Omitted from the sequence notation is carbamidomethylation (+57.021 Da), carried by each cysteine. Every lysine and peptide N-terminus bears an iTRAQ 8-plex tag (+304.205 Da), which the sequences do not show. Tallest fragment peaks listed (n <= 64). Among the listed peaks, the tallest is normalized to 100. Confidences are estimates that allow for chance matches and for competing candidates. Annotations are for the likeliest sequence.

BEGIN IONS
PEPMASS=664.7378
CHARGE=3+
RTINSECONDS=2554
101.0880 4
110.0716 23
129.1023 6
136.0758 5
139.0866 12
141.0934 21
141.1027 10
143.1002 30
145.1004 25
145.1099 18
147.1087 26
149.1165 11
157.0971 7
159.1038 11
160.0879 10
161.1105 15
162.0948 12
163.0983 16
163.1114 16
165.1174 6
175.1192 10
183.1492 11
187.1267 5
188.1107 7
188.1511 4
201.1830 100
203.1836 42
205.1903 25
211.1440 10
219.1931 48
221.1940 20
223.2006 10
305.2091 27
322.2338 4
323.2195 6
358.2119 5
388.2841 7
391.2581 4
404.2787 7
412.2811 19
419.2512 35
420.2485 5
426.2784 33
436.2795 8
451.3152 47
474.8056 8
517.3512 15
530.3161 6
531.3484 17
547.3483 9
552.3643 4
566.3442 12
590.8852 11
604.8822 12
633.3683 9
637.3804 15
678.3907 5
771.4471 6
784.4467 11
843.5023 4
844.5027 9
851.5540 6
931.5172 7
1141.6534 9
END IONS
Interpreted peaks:
451.3152	y1
566.3442	y2
637.3804	y3
784.4467	y4
931.5172	y5
1141.6534	y7
419.2512	b1
851.5540	b2
426.2784	b2^2
474.8056	b3^2
531.3484	b4^2
604.8822	b5^2
771.4471	b8^2
391.2581	a1
358.2119	PLF internal
305.2091	whole tag
Candidate sequences:
#1 NKPLFFADK, 0.99
Chemical formula: C73[13C]21H150N21[15N]3O22
Theoretical neutral mass: 1991.1972 Da
Precursor error: -2.8 ppm
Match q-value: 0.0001
Measured neutral mass: 1991.192 Da
Residues the ladder does not order: none

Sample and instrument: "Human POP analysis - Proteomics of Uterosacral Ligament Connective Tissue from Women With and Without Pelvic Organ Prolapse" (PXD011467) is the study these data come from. Sample species: Homo sapiens. Conditions of this sample: material: uterosacral ligament connective tissue. The peptides come from proteins digested with trypsin. MS/MS acquired on Q Exactive.